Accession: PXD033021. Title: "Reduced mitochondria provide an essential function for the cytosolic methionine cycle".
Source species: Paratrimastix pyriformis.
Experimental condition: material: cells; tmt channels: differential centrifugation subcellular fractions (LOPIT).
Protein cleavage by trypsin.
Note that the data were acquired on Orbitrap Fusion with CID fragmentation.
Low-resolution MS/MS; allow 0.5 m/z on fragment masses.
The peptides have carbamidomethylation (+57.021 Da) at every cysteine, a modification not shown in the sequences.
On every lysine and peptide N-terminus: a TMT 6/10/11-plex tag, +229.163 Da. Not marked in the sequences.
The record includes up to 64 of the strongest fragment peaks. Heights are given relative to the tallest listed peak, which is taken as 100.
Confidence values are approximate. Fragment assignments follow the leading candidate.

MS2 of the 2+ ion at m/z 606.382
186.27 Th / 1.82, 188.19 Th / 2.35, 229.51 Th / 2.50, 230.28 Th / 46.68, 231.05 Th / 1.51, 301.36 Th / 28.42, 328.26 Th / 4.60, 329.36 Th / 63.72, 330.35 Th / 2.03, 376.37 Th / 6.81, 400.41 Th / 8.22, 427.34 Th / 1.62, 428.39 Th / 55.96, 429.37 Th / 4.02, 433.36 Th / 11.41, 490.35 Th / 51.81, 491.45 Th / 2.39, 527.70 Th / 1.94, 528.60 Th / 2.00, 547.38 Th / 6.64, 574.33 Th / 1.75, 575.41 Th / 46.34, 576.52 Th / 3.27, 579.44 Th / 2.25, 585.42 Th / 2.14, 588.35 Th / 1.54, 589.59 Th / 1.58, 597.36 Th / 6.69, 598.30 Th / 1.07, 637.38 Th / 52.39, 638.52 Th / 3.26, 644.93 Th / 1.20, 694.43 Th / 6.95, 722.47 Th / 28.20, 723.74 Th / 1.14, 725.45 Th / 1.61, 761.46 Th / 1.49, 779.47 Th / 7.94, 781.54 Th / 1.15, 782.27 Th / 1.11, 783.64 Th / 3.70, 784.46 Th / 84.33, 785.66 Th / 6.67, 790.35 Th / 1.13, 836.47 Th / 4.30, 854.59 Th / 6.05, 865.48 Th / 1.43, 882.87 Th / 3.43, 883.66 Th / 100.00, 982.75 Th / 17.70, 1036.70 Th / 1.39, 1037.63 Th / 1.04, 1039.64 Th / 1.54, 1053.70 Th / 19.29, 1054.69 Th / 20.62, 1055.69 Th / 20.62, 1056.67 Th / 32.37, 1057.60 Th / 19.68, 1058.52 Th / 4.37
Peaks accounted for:
a1: 301.36
b1: 329.36
y1: 376.37
a2: 400.41
b2: 428.39
b2 isotope: 429.37
y2: 433.36
y3: 490.35
y3 isotope: 491.45
a3: 547.38
b3: 575.41
b3 isotope: 576.52
parent-18(2+): 597.36
y4: 637.38
y4 isotope: 638.52
a4: 694.43
b4: 722.47
b5-18: 761.46
b5: 779.47
y5: 784.46
y5 isotope: 785.66
b6: 836.47
y6: 883.66
Sequence: VVFFGGK (confidence 99%)
Chemical formula: C54[13C]8H96N10[15N]2O12; Intensity explained: 71%; Bond coverage: 6 of 6; Protein match: Alpha-1,4 glucan phosphorylase (PAPYR_3115, A0ABQ8UUU0); Protein positions: 660-666; Species: Paratrimastix pyriformis; Precursor neutral mass: 1210.749 Da